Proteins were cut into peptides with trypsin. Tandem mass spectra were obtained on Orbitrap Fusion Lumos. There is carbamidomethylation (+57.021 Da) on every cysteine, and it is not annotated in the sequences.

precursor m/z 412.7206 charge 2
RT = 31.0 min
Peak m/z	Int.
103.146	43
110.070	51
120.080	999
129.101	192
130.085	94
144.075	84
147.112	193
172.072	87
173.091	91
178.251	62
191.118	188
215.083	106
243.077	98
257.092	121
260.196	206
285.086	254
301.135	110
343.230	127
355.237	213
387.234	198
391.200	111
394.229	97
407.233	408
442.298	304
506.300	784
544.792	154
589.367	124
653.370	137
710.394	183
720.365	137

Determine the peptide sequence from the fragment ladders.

The neutral mass of the precursor (m/z 412.7206, 2+) is 823.427 Da.

y ladder from the C-terminus, baseline water + proton = 19.018:
y1 147.112: +128.094 = K
y2 260.196: +113.084 = L/I
y3 407.233: +147.037 = M(+15.99)
y4 506.300: +99.067 = V
y5 653.370: +147.070 = F
y6 710.394: +57.024 = G
Last y ion to whole peptide (MH+): 114.04 = N

Answer: the peptide is NGFVM[Oxidation]LK, with calculated mass 823.426 Da. The masses do not tell L from I, so that choice is not read from the ladders.

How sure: 0.99
Assigned peaks: 120.080 (immonium F), 129.101 (y1-H2O), 130.085 (y1-NH3), 144.075 (a2), 147.112 (y1), 172.072 (b2), 260.196 (y2), 407.233 (y3), 506.300 (y4), 589.367 (y5-CH4SO), 653.370 (y5), 710.394 (y6)